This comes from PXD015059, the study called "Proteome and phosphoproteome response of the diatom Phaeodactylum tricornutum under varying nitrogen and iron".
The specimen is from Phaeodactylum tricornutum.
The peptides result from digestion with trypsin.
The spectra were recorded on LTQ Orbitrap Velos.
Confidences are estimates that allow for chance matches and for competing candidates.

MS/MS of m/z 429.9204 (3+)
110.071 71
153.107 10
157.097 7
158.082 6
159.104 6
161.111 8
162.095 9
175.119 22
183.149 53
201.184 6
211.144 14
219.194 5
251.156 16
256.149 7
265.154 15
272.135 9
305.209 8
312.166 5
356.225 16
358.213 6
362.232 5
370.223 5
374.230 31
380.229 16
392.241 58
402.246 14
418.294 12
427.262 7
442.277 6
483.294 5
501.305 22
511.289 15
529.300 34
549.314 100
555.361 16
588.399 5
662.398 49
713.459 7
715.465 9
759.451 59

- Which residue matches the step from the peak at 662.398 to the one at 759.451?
  The difference is 97.053, which corresponds to proline (P), residue mass 97.053.

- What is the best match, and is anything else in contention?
  [iTRAQ8plex]-SHPIFLNR (high)

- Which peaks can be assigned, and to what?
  {"110.071": "imm(H)", "175.119": "y1", "183.149": "internal-PI-CO", "211.144": "internal-PI", "256.149": "b2-H2O++", "265.154": "b2++", "272.135": "y2-NH3", "358.213": "internal-PIF", "370.223": "b4++", "380.229": "y6++", "392.241": "b1", "402.246": "y3", "501.305": "a2", "511.289": "b2-H2O", "529.300": "b2", "549.314": "y4", "662.398": "y5", "759.451": "y6"}

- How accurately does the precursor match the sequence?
  m/z calculated: 429.9207. Resulting error: -0.7 ppm.

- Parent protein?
  DNA-directed RNA polymerase subunit beta' (rpoC1, A0T0D8), residues 498 to 505.

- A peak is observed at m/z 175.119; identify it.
  The signal at m/z 175.119 is annotated y1: the last residue (R), charge 1+.